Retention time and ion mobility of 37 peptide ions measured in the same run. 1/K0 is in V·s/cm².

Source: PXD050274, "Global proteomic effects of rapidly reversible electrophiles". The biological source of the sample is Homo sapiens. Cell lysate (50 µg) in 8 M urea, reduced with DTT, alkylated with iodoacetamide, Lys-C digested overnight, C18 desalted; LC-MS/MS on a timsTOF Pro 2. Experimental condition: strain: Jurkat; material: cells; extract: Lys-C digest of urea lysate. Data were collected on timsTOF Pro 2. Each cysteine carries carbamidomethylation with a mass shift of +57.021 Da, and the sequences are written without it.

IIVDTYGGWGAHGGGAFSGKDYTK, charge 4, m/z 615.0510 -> 1/K0 0.908, RT 63.0 min
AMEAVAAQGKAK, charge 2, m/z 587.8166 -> 1/K0 0.918, RT 15.3 min
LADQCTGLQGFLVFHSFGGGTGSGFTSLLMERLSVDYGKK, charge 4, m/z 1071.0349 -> 1/K0 1.161, RT 49.2 min
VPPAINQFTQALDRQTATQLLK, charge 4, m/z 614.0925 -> 1/K0 0.876, RT 42.5 min
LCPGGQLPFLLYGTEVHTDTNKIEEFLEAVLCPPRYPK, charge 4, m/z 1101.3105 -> 1/K0 1.205, RT 56.6 min
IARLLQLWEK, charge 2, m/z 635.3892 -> 1/K0 0.965, RT 36.5 min
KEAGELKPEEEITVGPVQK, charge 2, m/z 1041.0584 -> 1/K0 1.160, RT 25.7 min
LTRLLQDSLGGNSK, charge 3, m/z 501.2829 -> 1/K0 0.758, RT 27.1 min
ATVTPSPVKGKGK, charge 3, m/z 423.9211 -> 1/K0 0.734, RT 13.1 min
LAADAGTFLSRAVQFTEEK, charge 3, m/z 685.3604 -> 1/K0 0.932, RT 42.0 min
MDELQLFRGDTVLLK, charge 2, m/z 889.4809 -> 1/K0 1.127, RT 41.2 min
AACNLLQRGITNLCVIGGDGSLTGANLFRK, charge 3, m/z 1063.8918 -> 1/K0 1.255, RT 42.8 min
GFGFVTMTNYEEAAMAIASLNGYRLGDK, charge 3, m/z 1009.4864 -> 1/K0 1.190, RT 51.9 min
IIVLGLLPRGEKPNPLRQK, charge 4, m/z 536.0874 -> 1/K0 0.846, RT 32.5 min
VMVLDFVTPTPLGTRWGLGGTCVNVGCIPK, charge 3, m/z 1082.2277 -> 1/K0 1.052, RT 48.3 min
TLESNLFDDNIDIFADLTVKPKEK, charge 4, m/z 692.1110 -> 1/K0 0.916, RT 46.2 min
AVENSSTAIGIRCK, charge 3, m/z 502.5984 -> 1/K0 0.801, RT 20.6 min
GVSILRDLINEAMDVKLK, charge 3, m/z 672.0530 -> 1/K0 0.907, RT 48.3 min
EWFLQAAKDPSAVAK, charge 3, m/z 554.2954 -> 1/K0 0.892, RT 33.6 min
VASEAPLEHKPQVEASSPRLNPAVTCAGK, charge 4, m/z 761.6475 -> 1/K0 0.996, RT 24.8 min
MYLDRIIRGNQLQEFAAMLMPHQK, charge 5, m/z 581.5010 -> 1/K0 0.861, RT 46.8 min
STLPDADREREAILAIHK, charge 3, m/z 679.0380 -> 1/K0 0.923, RT 28.2 min
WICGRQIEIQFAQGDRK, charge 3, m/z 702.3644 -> 1/K0 0.939, RT 31.4 min
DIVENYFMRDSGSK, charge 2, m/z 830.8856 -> 1/K0 1.065, RT 33.6 min
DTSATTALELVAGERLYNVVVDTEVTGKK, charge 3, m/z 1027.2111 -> 1/K0 1.188, RT 47.0 min
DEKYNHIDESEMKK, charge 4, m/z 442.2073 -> 1/K0 0.747, RT 17.7 min
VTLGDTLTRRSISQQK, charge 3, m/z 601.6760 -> 1/K0 0.871, RT 24.4 min
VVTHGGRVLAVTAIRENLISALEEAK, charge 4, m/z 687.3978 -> 1/K0 0.988, RT 40.0 min
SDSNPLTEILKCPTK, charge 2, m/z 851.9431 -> 1/K0 1.082, RT 36.1 min
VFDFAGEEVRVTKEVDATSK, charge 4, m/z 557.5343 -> 1/K0 0.825, RT 33.6 min
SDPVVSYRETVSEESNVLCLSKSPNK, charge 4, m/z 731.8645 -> 1/K0 0.896, RT 32.9 min
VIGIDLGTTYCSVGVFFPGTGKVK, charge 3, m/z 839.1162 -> 1/K0 1.071, RT 44.8 min
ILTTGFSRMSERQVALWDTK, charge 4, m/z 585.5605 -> 1/K0 0.849, RT 34.4 min
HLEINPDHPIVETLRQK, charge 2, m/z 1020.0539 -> 1/K0 1.163, RT 27.4 min
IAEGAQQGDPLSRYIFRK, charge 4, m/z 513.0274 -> 1/K0 0.775, RT 32.5 min
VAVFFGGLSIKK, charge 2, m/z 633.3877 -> 1/K0 0.976, RT 36.1 min
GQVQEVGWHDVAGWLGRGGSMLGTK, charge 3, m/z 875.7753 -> 1/K0 1.091, RT 40.6 min